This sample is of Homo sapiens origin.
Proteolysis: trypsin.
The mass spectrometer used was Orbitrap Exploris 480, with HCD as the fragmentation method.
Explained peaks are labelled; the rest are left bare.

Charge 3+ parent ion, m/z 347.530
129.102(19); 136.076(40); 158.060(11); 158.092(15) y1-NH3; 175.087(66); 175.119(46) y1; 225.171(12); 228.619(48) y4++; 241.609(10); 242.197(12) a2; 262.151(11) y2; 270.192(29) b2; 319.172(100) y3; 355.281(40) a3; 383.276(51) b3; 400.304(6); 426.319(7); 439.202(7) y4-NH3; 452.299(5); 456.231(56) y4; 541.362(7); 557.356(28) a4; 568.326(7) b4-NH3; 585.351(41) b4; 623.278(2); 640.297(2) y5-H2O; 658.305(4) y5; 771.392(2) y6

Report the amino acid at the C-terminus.
R, arginine.

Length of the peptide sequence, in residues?
8 amino acid residues.

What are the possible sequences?
RLLW(ox)HGSR
Certainty: strong, 90%